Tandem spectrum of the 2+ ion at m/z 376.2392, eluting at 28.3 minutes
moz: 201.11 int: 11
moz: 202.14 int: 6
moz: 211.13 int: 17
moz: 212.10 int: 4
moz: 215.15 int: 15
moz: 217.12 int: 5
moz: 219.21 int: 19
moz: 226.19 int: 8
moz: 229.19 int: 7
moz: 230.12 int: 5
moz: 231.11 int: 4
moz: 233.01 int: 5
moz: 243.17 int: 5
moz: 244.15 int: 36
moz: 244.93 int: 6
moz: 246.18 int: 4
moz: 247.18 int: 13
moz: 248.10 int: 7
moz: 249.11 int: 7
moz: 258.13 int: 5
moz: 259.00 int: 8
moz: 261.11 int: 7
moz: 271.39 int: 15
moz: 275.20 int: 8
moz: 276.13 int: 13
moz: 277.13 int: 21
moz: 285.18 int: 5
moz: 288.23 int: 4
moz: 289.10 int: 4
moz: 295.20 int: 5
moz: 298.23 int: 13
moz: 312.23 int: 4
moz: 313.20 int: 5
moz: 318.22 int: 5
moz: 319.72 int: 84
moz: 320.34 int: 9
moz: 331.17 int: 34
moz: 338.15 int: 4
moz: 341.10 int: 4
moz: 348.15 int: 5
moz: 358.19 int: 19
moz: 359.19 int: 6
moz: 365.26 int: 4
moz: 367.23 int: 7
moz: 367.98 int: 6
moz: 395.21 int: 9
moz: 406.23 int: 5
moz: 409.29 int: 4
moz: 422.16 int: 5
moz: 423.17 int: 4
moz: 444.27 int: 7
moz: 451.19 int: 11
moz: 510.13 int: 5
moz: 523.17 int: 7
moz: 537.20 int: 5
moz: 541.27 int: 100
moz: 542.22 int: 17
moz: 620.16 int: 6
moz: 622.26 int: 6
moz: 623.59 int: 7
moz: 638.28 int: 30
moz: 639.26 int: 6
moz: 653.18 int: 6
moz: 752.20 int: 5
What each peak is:
541.27: y5
319.72: y6 2+
244.15: y2
331.17: y3
638.28: y6
211.13: b2
542.22: y5 isotope
271.39: y5 2+
444.27: y4
639.26: y6 isotope
313.20: y3-H2O
Best candidate: LPPLSPK
Est. probability: 99%
PTMs: none
Formula: C36H62N8O9
Error: -0.2 ppm
Backbone bonds with an ion: 5 of 6
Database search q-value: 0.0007
Taxon: Bacillus subtilis

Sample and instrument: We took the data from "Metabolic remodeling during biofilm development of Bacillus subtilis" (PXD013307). Taxon: Bacillus subtilis subsp. subtilis NCIB 3610 = ATCC 6051 = DSM 10. Sample conditions: strain: NCIB 3610; material: pellicle biofilm cells; time: 32 h. Digestion of the proteins employed trypsin. How were the ions fragmented? By HCD. Fragment tolerance: 0.5 m/z.